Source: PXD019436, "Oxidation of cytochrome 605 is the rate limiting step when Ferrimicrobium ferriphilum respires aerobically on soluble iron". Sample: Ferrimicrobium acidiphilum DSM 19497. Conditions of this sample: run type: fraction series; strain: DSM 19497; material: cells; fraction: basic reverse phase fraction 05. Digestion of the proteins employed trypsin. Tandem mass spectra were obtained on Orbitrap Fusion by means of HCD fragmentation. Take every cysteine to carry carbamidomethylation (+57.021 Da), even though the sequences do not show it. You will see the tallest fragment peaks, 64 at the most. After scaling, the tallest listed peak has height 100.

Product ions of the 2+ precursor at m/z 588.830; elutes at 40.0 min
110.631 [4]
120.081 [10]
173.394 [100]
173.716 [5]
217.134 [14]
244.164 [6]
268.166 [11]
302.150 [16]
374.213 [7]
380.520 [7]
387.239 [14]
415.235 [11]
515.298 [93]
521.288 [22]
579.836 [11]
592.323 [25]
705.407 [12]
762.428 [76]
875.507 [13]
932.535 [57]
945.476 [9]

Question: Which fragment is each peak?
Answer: 374.213: y4, 521.288: y5, 592.323: y6, 705.407: y7, 762.428: y8, 875.507: y9, 932.535: y10, 515.298: y11²⁺, 302.150: b3, 415.235: b4, 217.134: a2, 387.239: a4, 268.166: PGL internal, 120.081: immonium F

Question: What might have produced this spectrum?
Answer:
1) FPGLGLAFAAGR | 99%

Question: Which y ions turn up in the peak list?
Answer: y4, y5, y6, y7, y8, y9, y10 and y11.